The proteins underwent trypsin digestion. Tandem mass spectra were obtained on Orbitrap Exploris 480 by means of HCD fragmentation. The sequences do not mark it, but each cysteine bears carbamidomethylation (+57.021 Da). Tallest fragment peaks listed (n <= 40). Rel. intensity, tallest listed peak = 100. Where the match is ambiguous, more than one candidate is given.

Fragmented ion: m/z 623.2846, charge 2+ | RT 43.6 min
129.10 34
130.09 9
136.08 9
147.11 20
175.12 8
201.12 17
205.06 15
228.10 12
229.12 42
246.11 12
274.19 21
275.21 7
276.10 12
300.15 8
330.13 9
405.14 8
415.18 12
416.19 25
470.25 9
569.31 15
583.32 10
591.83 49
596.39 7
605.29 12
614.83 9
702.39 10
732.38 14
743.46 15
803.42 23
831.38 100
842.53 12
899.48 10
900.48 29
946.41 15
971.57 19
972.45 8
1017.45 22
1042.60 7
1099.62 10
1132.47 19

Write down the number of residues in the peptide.
Peptide length = 11 residues.

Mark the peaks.
y1	175.12
a2	201.12
b2	229.12
y2	274.19
b3	300.15
b4	415.18
y7++	416.19
y5	605.29
y7	831.38
y8	946.41
y9	1017.45
y10	1132.47

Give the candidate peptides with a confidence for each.
1. IDADPESEDVR (99%)
Probably mixed in: M(+15.99)GAEVFHALKK/2 at m/z 623.83, with y1 147.11, b2 205.06, y2 275.21, b3 276.10, b4 405.14, y6 743.46, y7 842.53, y8 971.57, y9 1042.60, y10 1099.62